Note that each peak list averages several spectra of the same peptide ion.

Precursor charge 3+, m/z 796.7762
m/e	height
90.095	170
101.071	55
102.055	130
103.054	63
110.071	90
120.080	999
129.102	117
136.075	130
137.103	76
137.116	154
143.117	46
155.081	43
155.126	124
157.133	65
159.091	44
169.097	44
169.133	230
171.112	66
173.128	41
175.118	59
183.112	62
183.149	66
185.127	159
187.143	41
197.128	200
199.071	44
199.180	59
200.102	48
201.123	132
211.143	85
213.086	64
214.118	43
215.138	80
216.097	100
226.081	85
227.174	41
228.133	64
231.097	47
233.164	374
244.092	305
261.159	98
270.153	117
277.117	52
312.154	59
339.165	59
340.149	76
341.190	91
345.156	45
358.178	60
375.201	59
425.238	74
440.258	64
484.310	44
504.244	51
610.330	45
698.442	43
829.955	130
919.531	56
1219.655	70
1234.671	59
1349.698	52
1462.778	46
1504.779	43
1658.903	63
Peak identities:
155.126 → y1
270.153 → y2
341.190 → y3
440.258 → y4
919.531 → y8
1234.671 → y11
1349.698 → y12
1462.778 → y13
1658.903 → y15
829.955 → y15^2
261.159 → b2
375.201 → b3
504.244 → b4
137.116 → y1-18
358.178 → b3-17
233.164 → a2
425.238 → int. PVID
102.055 → imm(E)
120.080 → imm(F)
Call: FINELLPVIDSLDR(+10)ALEVADK(+8) [99%]
Molecular formula: C95[13C]12H176N20[15N]6O34 | Theoretical neutral mass: 2387.3067 Da | Matched intensity: 44% | Cleavages seen: 12 of 20 | Source protein: Protein GrpE (grpE, P09372) | Protein positions: 91-111 | Order taken from the database: F1-I2, P7-V8, S11-D13, R14-E17

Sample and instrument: The sample comes from Escherichia coli. The fragmentation method was HCD.